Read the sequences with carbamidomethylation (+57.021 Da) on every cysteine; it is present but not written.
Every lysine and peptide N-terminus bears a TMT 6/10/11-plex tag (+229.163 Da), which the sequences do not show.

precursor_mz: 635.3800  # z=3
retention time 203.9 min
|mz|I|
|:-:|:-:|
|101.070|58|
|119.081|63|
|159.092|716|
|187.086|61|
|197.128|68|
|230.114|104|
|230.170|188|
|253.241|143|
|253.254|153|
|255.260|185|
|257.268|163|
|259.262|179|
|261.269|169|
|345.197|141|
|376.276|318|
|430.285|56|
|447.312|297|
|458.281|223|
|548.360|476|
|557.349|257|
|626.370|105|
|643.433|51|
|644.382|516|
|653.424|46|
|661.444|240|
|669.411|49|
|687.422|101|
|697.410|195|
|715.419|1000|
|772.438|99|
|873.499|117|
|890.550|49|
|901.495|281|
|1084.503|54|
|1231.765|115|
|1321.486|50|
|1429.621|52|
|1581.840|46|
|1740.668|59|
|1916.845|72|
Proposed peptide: DLVSAWLTQLTAK (confidence 0.99)
Monoisotopic mass: 1903.1184 Da; Error: -0.1 ppm; Intensity explained: 75%; Bond coverage: 11 of 12; Protein: Nicalin (MGAL_10B066072, A0A8B6BPE2); Location: 468-480; Species: Mytilus galloprovincialis; Neutral mass: 1903.118 Da; Stretches of unproven order: T8-Q9
Assigned peaks: y(1) at 376.276; y(2) at 447.312; y(3) at 548.360; y(4) at 661.444; y(6) at 890.550; b(1) at 345.197; b(2) at 458.281; b(3) at 557.349; b(4) at 644.382; b(5) at 715.419; b(6) at 901.495; y(4)-H2O at 643.433; b(4)-H2O at 626.370; b(5)-H2O at 697.410; a(2) at 430.285; a(5) at 687.422; a(6) at 873.499; internal-TQ at 230.114; Q immonium at 101.070; W immonium at 159.092; intact tag at 230.170

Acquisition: Species of origin: Mytilus galloprovincialis. Conditions of this sample: material: oocytes; multiplexed conditions: seawater control, DMSO 1.5 M, ethylene glycol 1.5 M, each cryoprotectant with flash freezing or monitored slow freezing; fraction: 8. The proteins were cleaved with trypsin. Spectra from LTQ Orbitrap Elite.